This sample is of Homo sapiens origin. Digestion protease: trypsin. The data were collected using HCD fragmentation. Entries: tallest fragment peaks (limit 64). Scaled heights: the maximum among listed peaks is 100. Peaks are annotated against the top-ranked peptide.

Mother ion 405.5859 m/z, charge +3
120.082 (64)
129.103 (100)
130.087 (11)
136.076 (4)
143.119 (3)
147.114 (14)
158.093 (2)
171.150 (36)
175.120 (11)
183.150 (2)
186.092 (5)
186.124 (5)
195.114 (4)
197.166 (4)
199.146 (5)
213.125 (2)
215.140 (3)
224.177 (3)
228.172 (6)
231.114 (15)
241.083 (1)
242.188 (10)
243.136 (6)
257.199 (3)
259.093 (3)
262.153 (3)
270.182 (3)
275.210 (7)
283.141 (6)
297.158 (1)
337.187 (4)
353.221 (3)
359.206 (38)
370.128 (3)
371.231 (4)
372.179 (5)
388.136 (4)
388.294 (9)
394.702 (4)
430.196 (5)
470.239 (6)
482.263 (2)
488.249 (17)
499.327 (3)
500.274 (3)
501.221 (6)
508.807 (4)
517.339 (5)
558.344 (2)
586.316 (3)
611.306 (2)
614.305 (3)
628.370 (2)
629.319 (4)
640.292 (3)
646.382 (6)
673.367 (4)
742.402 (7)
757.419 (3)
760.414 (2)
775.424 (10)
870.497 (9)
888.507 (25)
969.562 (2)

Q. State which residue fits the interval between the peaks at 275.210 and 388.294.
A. The two peaks differ by 113.084; this matches leucine or isoleucine (L/I), residue mass 113.084.

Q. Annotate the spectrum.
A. 147.114 y1 +K; 275.210 y2 +K; 388.294 y3 +L; 517.339 y4 +E; 646.382 y5 +E; 775.424 y6 +E; 888.507 y7 +L; 508.807 y8(2+) +K; 558.344 y9(2+) +V; 199.146 b2 +VV; 129.103 y1-H2O; 130.087 y1-NH3; 257.199 y2-H2O; 499.327 y4-H2O; 628.370 y5-H2O; 757.419 y6-H2O; 870.497 y7-H2O; 171.150 a2; 353.221 int KLE-H2O; 370.128 int EEE-H2O; 371.231 int KLE; 372.179 int LEE; 388.136 int EEE; 500.274 int KLEE; 501.221 int LEEE

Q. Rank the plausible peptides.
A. VVKLEEELKK
Confidence: 0.99

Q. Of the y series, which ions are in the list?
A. y1, y2, y3, y4, y5, y6, y7, y8 and y9.

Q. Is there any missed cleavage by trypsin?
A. 2 found, after K3 and K9.

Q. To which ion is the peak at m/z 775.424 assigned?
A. The ion y6 gives the peak at m/z 775.424; it corresponds to the last 6 residues (EEELKK), charge 1+.

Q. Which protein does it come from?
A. Angiomotin (AMOT, Q4VCS5), residues 586 to 595.